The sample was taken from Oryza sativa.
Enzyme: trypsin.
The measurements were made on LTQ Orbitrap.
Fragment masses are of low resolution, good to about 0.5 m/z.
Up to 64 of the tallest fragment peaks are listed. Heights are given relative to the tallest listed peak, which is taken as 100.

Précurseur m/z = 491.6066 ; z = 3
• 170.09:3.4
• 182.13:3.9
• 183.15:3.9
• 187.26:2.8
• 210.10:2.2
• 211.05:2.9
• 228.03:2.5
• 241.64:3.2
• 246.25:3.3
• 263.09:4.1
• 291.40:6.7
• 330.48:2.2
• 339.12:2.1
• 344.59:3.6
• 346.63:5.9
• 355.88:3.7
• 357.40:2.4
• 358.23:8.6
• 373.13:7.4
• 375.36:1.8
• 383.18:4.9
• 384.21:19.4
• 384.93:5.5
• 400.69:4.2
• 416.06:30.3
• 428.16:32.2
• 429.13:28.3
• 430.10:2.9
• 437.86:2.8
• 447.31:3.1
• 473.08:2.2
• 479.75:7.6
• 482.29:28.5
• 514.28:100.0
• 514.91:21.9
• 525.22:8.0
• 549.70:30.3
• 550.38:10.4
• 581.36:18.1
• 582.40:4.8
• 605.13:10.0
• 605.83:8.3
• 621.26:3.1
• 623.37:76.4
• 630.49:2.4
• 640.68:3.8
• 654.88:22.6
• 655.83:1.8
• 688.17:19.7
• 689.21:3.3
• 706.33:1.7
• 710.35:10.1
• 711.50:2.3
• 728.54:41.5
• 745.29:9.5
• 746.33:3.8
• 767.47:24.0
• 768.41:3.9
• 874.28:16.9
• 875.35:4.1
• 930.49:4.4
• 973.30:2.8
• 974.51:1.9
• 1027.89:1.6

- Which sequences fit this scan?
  {"QVFAPYGEVVHVK": "99%"}

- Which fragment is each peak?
  514.28 y9++
623.37 y11++
428.16 b4-H2O
416.06 y11+++
549.70 y10++
482.29 y4
767.47 y7
654.88 b12-H2O++
384.21 y7++
581.36 y5
874.28 b8-H2O
710.35 y6
745.29 b7-H2O
358.23 b3-NH3
525.22 b5-H2O
383.18 y3
582.40 y5 isotope
930.49 y8
875.35 b8-H2O isotope
768.41 y7 isotope
746.33 b7-H2O isotope
355.88 y6++
246.25 y2
211.05 b2-NH3
228.03 b2
711.50 y6 isotope
210.10 b2-H2O
706.33 b6

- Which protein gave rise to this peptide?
  RNA-binding protein L (RBP-L, Q0J9Y2), residues 302 to 314 (shared; other genes: 1).

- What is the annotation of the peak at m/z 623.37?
  The annotation at m/z 623.37 is y11++, which stands for the last 11 residues (FAPYGEVVHVK), charge 2+.

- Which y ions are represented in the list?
  y2, y3, y4, y5, y6, y7, y8, y9, y10 and y11.

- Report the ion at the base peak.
  For m/z 514.28, the assignment is y9++: the last 9 residues (PYGEVVHVK), charge 2+.